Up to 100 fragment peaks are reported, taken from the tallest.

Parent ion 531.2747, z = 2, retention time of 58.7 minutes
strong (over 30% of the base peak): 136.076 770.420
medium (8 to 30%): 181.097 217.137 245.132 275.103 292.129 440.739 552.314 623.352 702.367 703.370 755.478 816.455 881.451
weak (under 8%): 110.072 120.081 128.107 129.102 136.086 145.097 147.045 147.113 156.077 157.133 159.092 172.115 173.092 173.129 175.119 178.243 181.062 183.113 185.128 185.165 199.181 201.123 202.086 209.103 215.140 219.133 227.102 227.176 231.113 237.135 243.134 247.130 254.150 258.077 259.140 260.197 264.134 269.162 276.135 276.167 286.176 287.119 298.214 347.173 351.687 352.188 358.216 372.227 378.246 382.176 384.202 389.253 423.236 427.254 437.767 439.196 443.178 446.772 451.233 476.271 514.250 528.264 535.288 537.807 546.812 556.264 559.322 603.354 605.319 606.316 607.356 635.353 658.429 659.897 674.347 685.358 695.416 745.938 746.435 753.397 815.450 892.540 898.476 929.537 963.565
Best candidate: YQFAYITR
Probability: 99%
Modifications: none; Molecular formula: C51H72N12O13; Precursor mass error: +0.6 ppm; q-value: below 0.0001; Neutral mass: 1060.535 Da; Stretches of unproven order: none
Peak identities: F immonium at 120.08, Y immonium at 136.08, y1 at 175.12, internal IT at 215.14, y2-NH3 at 259.14, a2 at 264.13, b2-NH3 at 275.10, internal QF at 276.14, y2 at 276.17, b2 at 292.13, internal QFA at 347.17, y3-NH3 at 372.23, internal FAY at 382.18, y3 at 389.25, b3 at 439.20, y7-H2O++ at 440.74, y4-NH3 at 535.29, y4 at 552.31, y5 at 623.35, y6-NH3 at 753.40, y6 at 770.42, y7-NH3 at 881.45, y7 at 898.48
Probable second peptide in the scan: MLLPETDLK (2+, m/z 530.29): y1 at 147.11, b2 at 245.13, y2 at 260.20, b3 at 358.22, y4 at 476.27, y5 at 605.32, b6 at 685.36, y6 at 702.37, y7 at 815.45

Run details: Biological source: Moorella thermoacetica ATCC 39073. Sample conditions: strain: ATCC 39073. Cleavage enzyme: trypsin. Measured on Orbitrap Fusion Lumos (HCD).